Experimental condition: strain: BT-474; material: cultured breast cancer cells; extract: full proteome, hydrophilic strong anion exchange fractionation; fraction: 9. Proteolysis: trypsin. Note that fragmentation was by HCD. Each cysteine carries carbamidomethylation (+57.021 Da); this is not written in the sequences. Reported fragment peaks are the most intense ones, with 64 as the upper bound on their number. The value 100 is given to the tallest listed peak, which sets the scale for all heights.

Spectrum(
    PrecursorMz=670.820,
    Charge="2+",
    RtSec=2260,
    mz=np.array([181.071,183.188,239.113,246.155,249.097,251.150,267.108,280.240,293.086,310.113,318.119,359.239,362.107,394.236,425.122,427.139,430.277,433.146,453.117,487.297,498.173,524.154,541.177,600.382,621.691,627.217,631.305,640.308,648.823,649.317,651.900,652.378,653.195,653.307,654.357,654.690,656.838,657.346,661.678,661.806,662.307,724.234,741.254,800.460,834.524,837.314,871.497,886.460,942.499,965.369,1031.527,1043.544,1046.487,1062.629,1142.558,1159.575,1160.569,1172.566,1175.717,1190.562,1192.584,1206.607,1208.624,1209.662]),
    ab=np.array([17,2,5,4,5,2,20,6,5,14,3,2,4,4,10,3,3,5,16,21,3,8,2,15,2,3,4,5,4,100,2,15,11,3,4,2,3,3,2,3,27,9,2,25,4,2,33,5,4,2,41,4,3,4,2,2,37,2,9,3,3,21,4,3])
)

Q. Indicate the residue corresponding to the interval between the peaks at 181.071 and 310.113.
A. Difference 129.042, in line with glutamate (E) (residue mass 129.043).

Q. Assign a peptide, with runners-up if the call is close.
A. [Carbamyl]-HECAEALGAIAR, 99%

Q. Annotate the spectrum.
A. {"y10": 1031.527, "y11": 1160.569, "y9": 871.497, "parent-NH3 2+": 662.307, "y8": 800.460, "y5": 487.297, "b1": 181.071, "y6": 600.382, "b2": 310.113, "y2": 246.155, "y4": 430.277, "b6": 741.254, "y3": 359.239, "b4": 541.177, "y11-H2O": 1142.558}

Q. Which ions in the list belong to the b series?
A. b1, b2, b4 and b6.

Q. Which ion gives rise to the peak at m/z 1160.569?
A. The peak at m/z 1160.569 is the ion y11, which here means the last 11 residues (ECAEALGAIAR), charge 1+.